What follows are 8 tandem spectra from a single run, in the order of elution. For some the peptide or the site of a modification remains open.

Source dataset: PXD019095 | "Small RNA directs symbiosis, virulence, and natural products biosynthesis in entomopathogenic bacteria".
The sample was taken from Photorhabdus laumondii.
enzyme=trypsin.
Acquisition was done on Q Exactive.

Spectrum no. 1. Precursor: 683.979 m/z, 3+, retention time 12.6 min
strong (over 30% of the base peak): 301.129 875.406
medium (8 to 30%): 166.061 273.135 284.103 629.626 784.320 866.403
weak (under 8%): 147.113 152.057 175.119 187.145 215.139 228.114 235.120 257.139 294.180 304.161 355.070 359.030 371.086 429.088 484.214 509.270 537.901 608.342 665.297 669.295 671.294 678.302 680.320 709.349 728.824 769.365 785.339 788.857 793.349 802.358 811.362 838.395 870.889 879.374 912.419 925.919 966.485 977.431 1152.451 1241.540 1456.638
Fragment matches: 147.113 -> y1 +K, 294.180 -> y2 +F, 509.270 -> y4 +SQ, 709.349 -> y6 +AE, 838.395 -> y7 +E, 966.485 -> y8 +K, 769.365 -> y13^2+, 875.406 -> y15^2+ +PD, 629.626 -> y16^3+ +H, 301.129 -> b2 +YH, 671.294 -> b11^2+, 866.403 -> y15-H2O^2+, 273.135 -> a2, 678.302 -> p-NH3^3+, 235.120 -> int HP, 484.214 -> int PDRN[Deamidated], 669.295 -> int PDRN[Deamidated]QG
Ranked matches: {"YHPDRN[Deamidated]QGDKEAESQFK": "85%", "YHPDR[Deamidated]NQGDKEAESQFK": "5%", "YHPDRNQ[Deamidated]GDKEAESQFK": "5%"}
Bond coverage: 9 of 16
Species: Photorhabdus laumondii
Measured neutral mass: 2048.915 Da

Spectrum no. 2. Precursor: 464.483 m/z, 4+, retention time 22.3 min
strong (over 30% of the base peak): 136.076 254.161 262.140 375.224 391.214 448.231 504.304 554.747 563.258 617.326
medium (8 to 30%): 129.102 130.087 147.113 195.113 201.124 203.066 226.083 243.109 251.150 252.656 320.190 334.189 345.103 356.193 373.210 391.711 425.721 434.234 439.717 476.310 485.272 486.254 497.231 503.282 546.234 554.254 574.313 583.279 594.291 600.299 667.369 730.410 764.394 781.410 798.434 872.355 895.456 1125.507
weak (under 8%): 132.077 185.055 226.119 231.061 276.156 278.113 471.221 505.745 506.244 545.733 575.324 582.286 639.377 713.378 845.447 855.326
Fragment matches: 147.113 -> y1 +K, 262.140 -> y2 +D, 375.224 -> y3 +L, 503.282 -> y4 +Q, 617.326 -> y5 +N, 730.410 -> y6 +I, 254.161 -> b2 +RP, 504.304 -> b4 +HL, 252.656 -> b4^2+, 667.369 -> b5 +Y, 334.189 -> b5^2+, 781.410 -> b6 +N, 895.456 -> b7 +N, 448.231 -> b7^2+, 505.745 -> b8^2+ +N[Deamidated], 1125.507 -> b9 +D, 563.258 -> b9^2+, 129.102 -> y1-H2O, 130.087 -> y1-NH3, 485.272 -> y4-H2O, 486.254 -> y4-NH3, 600.299 -> y5-NH3, 713.378 -> y6-NH3, 373.210 -> b3-H2O, 439.717 -> b7-NH3^2+, 497.231 -> b8-NH3^2+, 554.254 -> b9-H2O^2+, 554.747 -> b9-NH3^2+, 476.310 -> a4, 639.377 -> a5, 203.066 -> int N[Deamidated]D-CO, 231.061 -> int N[Deamidated]D, 243.109 -> int NQ, 251.150 -> int HL, 278.113 -> int YN, 345.103 -> int NN[Deamidated]D, 356.193 -> int INQ, 471.221 -> int DINQ, 136.076 -> imm. Y, 506.244 -> b8^2+ isotope
Ranked matches: {"RPHLYNNN[Deamidated]DINQLDK": "85%", "other": "15%"}
Bond coverage: 12 of 14
Species: Photorhabdus laumondii
Measured neutral mass: 1853.903 Da

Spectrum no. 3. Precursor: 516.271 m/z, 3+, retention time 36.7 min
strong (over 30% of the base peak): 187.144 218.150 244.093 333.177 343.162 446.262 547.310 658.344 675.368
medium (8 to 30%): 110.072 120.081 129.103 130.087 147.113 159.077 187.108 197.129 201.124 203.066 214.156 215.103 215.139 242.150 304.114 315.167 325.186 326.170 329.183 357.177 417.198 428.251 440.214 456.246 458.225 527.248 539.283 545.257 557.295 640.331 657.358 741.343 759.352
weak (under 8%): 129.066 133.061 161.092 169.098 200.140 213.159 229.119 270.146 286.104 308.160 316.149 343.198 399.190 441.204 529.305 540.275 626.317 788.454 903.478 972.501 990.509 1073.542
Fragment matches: 147.113 -> y1 +K, 218.150 -> y2 +A, 333.177 -> y3 +N[Deamidated], 446.262 -> y4 +L, 547.310 -> y5 +T, 675.368 -> y6 +Q, 788.454 -> y7 +I, 903.478 -> y8 +D, 990.509 -> y9 +S, 215.103 -> b2 +VD, 343.162 -> b3 +Q, 456.246 -> b4 +L, 557.295 -> b5 +T, 759.352 -> b7 +SD, 129.103 -> y1-H2O, 130.087 -> y1-NH3, 200.140 -> y2-H2O, 201.124 -> y2-NH3, 316.149 -> y3-NH3, 428.251 -> y4-H2O, 657.358 -> y6-H2O, 658.344 -> y6-NH3, 329.183 -> y6-H2O^2+, 972.501 -> y9-H2O, 1073.542 -> y10-H2O, 539.283 -> b5-H2O, 626.317 -> b6-H2O, 741.343 -> b7-H2O, 187.108 -> a2, 315.167 -> a3, 529.305 -> a5, 187.144 -> int LT-CO, 197.129 -> int LT-H2O, 203.066 -> int SD, 214.156 -> int QL-CO, 215.139 -> int LT, 229.119 -> int DI, 242.150 -> int QL, 244.093 -> int DQ, 286.104 -> int TSD-H2O, 304.114 -> int TSD, 325.186 -> int QLT-H2O, 343.198 -> int QLT, 357.177 -> int DQL, 417.198 -> int LTSD, 458.225 -> int DQLT
Ranked matches: {"VDQLTSDIQTLN[Deamidated]AK": "99%"}
Bond coverage: 12 of 13
Species: Photorhabdus laumondii
Measured neutral mass: 1545.791 Da

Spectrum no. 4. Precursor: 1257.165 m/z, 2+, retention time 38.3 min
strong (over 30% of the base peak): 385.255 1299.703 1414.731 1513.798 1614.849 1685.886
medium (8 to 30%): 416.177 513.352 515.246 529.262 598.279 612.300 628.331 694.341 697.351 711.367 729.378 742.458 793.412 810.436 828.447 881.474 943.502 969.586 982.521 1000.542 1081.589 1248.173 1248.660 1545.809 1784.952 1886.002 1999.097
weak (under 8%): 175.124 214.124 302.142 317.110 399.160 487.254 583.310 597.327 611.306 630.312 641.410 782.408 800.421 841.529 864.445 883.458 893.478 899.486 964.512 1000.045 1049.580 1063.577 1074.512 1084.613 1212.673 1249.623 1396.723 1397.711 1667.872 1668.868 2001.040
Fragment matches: 385.255 -> y3 +PLR, 513.352 -> y4 +K, 641.410 -> y5 +Q, 742.458 -> y6 +T, 841.529 -> y7 +V, 969.586 -> y8 +Q, 1084.613 -> y9 +D, 1212.673 -> y10 +Q, 1299.703 -> y11 +S, 1414.731 -> y12 +N[Deamidated], 1513.798 -> y13 +V, 1614.849 -> y14 +T, 1685.886 -> y15 +A, 1784.952 -> y16 +V, 1886.002 -> y17 +T, 943.502 -> y17^2+, 1999.097 -> y18 +L, 1000.045 -> y18^2+, 1049.580 -> y19^2+ +V, 416.177 -> b4, 515.246 -> b5 +V, 628.331 -> b6 +L, 729.378 -> b7 +T, 828.447 -> b8 +V, 899.486 -> b9 +A, 1396.723 -> y12-H2O, 1397.711 -> y12-NH3, 1667.872 -> y15-H2O, 1668.868 -> y15-NH3, 611.306 -> b6-NH3, 711.367 -> b7-H2O, 810.436 -> b8-H2O, 881.474 -> b9-H2O, 982.521 -> b10-H2O, 1081.589 -> b11-H2O, 487.254 -> a5, 1248.660 -> p-NH3^2+, 317.110 -> int NSD, 1000.542 -> y18^2+ isotope
Ranked matches: {"VNSDVLTVATVN[Deamidated]SQDQVTQKPLR": "99%"}
Bond coverage: 17 of 22
Species: Photorhabdus laumondii
Measured neutral mass: 2512.315 Da

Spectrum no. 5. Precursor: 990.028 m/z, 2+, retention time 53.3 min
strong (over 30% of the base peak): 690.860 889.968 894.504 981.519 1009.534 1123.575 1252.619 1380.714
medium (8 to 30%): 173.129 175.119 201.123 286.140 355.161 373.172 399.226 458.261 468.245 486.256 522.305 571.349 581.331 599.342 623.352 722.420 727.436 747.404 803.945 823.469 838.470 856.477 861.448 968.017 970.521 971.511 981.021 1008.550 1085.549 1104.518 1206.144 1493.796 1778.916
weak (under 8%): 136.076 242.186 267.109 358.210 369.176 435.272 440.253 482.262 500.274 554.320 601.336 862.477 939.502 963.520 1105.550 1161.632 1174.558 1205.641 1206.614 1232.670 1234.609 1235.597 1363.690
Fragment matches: 175.119 -> y1 +R, 435.272 -> y3 +FI, 522.305 -> y4 +S, 623.352 -> y5 +T, 722.420 -> y6 +V, 823.469 -> y7 +T, 894.504 -> y8 +A, 1009.534 -> y9 +N[Deamidated], 1123.575 -> y10 +N, 1252.619 -> y11 +E, 1380.714 -> y12 +K, 690.860 -> y12^2+, 1493.796 -> y13 +L, 747.404 -> y13^2+, 803.945 -> y14^2+ +L, 1778.916 -> y16 +GD, 889.968 -> y16^2+, 939.502 -> y17^2+ +V, 201.123 -> b2 +TV, 373.172 -> b4 +GD, 486.256 -> b5 +L, 599.342 -> b6 +L, 727.436 -> b7 +K, 856.477 -> b8 +E, 970.521 -> b9 +N, 1085.549 -> b10 +N[Deamidated], 1234.609 -> y11-H2O, 1235.597 -> y11-NH3, 1363.690 -> y12-NH3, 355.161 -> b4-H2O, 468.245 -> b5-H2O, 581.331 -> b6-H2O, 838.470 -> b8-H2O, 173.129 -> a2, 458.261 -> a5, 571.349 -> a6, 981.021 -> p-H2O^2+, 981.519 -> p-NH3^2+, 242.186 -> int LK, 286.140 -> int GDL, 399.226 -> int GDLL, 971.511 -> b9 isotope
Ranked matches: {"TVGDLLKENN[Deamidated]ATVTSFIR": "80%", "TVGDLLKEN[Deamidated]NATVTSFIR": "15%"}
Species: Photorhabdus laumondii
Measured neutral mass: 1978.041 Da

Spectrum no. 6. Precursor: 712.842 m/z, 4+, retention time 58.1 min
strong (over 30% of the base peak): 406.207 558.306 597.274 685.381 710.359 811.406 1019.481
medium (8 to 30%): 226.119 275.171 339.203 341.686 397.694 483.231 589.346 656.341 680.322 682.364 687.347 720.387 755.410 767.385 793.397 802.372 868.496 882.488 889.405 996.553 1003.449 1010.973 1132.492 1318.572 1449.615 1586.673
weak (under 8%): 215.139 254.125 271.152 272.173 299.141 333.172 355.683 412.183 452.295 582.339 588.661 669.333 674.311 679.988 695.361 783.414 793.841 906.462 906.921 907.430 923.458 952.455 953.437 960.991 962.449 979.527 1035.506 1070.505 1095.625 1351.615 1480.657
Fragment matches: 275.171 -> y3 +GAK, 558.306 -> y5 +PW, 687.347 -> y6 +E, 802.372 -> y7 +D, 889.405 -> y8 +S, 1003.449 -> y9 +N, 1132.492 -> y10 +E, 1318.572 -> y11 +W, 1449.615 -> y12 +M, 1586.673 -> y13 +H, 793.841 -> y13^2+, 906.921 -> y15^2+ +LI, 1019.481 -> y17^2+ +PQ, 679.988 -> y17^3+, 271.152 -> b2 +NR, 483.231 -> b4 +PN[Deamidated], 597.274 -> b5 +N, 299.141 -> b5^2+, 710.359 -> b6 +I, 355.683 -> b6^2+, 811.406 -> b7 +T, 406.207 -> b7^2+, 923.458 -> b15^2+, 1351.615 -> b23^2+, 669.333 -> y6-H2O, 1010.973 -> y17-NH3^2+, 254.125 -> b2-NH3, 793.397 -> b7-H2O, 397.694 -> b7-NH3^2+, 682.364 -> a6, 783.414 -> a7, 215.139 -> int IT, 226.119 -> int PQ, 339.203 -> int PQL, 589.346 -> int PQLIH, 720.387 -> int PQLIHM, 680.322 -> y17^3+ isotope, 907.430 -> y15^2+ isotope
Ranked matches: {"NRPN[Deamidated]NITPQLIHMWENSDEPWGAK": "80%", "NRPNN[Deamidated]ITPQLIHMWENSDEPWGAK": "15%"}
Species: Photorhabdus laumondii
Measured neutral mass: 2847.339 Da

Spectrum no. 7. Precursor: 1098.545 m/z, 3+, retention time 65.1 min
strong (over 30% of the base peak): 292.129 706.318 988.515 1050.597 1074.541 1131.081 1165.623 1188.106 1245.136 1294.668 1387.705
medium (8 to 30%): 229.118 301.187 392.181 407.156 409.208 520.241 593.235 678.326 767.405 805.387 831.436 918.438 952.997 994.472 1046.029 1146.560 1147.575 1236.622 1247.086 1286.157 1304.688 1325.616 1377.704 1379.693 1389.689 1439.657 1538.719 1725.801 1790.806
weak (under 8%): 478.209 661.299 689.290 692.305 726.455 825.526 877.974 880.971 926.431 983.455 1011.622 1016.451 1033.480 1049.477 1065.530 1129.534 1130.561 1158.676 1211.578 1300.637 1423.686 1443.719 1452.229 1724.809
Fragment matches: 767.405 -> y7, 1050.597 -> y10 +GLL, 1165.623 -> y11 +N[Deamidated], 1377.704 -> y13 +PD, 831.436 -> y16^2+ +GAR, 880.971 -> y17^2+ +V, 952.997 -> y19^2+ +GS, 988.515 -> y20^2+ +A, 1046.029 -> y21^2+ +D, 1074.541 -> y22^2+ +G, 1131.081 -> y23^2+ +I, 1188.106 -> y24^2+ +N, 1245.136 -> y25^2+ +N, 1294.668 -> y26^2+ +V, 1387.705 -> y27^2+ +W, 229.118 -> b2 +LD, 392.181 -> b3 +Y, 520.241 -> b4 +Q, 706.318 -> b5 +W, 805.387 -> b6 +V, 1033.480 -> b8 +NN, 1146.560 -> b9 +I, 1065.530 -> y22-H2O^2+, 1236.622 -> y25-NH3^2+, 1286.157 -> y26-NH3^2+, 689.290 -> b5-NH3, 1016.451 -> b8-NH3, 1129.534 -> b9-NH3, 678.326 -> a5, 292.129 -> int YQ, 407.156 -> int DYQ, 478.209 -> int YQW, 593.235 -> int DYQW
Ranked matches: {"LDYQWVNNIGDAGSVGARPDN[Deamidated]GLLSVGVSYR": "90%"}
Bond coverage: 17 of 30
Species: Photorhabdus laumondii
Measured neutral mass: 3292.613 Da

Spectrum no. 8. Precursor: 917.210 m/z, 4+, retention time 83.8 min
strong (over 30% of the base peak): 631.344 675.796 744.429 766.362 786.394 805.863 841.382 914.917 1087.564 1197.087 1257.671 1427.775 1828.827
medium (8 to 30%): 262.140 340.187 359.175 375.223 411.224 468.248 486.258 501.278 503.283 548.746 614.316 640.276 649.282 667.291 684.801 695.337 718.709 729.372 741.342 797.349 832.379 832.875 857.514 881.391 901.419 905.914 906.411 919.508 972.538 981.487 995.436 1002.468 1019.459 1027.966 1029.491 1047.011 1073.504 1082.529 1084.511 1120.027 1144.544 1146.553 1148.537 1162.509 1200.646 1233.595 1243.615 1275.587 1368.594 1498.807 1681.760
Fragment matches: 262.140 -> y2 +DK, 375.223 -> y3 +L, 503.283 -> y4 +Q, 631.344 -> y5 +Q, 744.429 -> y6 +I, 857.514 -> y7 +L, 972.538 -> y8 +D, 1087.564 -> y9 +D, 1200.646 -> y10 +I, 1257.671 -> y11 +G, 1427.775 -> y13 +GL, 1498.807 -> y14 +A, 919.508 -> y17^2+ +PEL, 667.291 -> b5, 766.362 -> b6 +V, 881.391 -> b7 +N[Deamidated], 995.436 -> b8 +N, 548.746 -> b9^2+ +T, 649.282 -> b11^2+ +NS, 1368.594 -> b12 +A, 684.801 -> b12^2+, 741.342 -> b13^2+ +L, 805.863 -> b14^2+ +E, 1681.760 -> b15 +A, 841.382 -> b15^2+, 1828.827 -> b16 +F, 914.917 -> b16^2+, 1027.966 -> b18^2+ +PE, 1084.511 -> b19^2+ +L, 1120.027 -> b20^2+ +A, 1148.537 -> b21^2+ +G, 1233.595 -> b23^2+ +LG, 486.258 -> y4-NH3, 614.316 -> y5-NH3, 640.276 -> b11-H2O^2+, 675.796 -> b12-H2O^2+, 797.349 -> b14-NH3^2+, 832.379 -> b15-H2O^2+, 832.875 -> b15-NH3^2+, 905.914 -> b16-H2O^2+, 906.411 -> b16-NH3^2+, 1019.459 -> b18-NH3^2+, 340.187 -> int PEL, 411.224 -> int PELA, 468.248 -> int PELAG
Ranked matches: {"HHQTYVN[Deamidated]NTNSALEAFPELAGLGIDDLIQQLDK": "80%", "HHQTYVNN[Deamidated]TNSALEAFPELAGLGIDDLIQQLDK": "15%"}
Species: Photorhabdus laumondii
Measured neutral mass: 3664.811 Da